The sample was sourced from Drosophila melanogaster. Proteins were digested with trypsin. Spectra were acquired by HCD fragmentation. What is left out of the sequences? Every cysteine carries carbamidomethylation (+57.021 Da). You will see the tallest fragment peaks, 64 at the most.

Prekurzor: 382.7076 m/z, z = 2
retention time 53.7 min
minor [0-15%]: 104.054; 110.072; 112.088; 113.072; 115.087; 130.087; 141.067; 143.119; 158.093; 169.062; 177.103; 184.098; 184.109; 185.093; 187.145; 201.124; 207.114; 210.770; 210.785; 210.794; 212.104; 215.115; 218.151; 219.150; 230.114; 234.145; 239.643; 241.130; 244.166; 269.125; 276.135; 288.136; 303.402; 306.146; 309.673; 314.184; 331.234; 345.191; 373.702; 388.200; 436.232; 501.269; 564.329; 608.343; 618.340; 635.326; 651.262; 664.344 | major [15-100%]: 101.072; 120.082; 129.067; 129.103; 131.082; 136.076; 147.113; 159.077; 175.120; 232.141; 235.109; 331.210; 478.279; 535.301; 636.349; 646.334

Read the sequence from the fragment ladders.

Neutral mass 763.401 Da (precursor m/z 382.7076, 2+).

y series read C-terminus first; origin at water plus a proton (19.018):
y1 175.120: +156.102 = R
y2 232.141: +57.021 = G
y3 331.210: +99.069 = V
y4 478.279: +147.069 = F
y5 535.301: +57.022 = G
y6 636.349: +101.048 = T
The gap from the last y ion to the whole peptide (MH+) is 128.06, which corresponds to maybe Q, or A + G; order not shown

b series from the N-terminal end, starting value H+ (1.007):
b? 129.067: +128.060 = maybe Q, or A + G; order not shown
b? 230.114: +101.047 = T

Result: [128.060]TGFVGR, incomplete where a mass is shown.

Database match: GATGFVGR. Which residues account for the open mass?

The gap of 128.060 is GA, calculated 128.059.
Calculated mass 763.398 Da; observed 763.401 Da.

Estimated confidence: 99%
Fragment matches: y5 at 535.301; y3 at 331.210; y4 at 478.279; immonium F at 120.082; y6 at 636.349; y2 at 232.141; y1 at 175.120; a2 at 101.072; internal TG-CO at 131.082; b2 at 129.067; internal TG at 159.077; y1-NH3 at 158.093; b4-H2O at 269.125; y6-H2O^2+ at 309.673; internal TGF at 306.146; y2-NH3 at 215.115; y7-H2O^2+ at 345.191; b3 at 230.114; internal TGF-H2O at 288.136; internal TG-H2O at 141.067; y4^2+ at 239.643; b3-H2O at 212.104; y6-H2O at 618.340; y3-NH3 at 314.184; precursor-H2O^2+ at 373.702; immonium R-NH3 at 112.088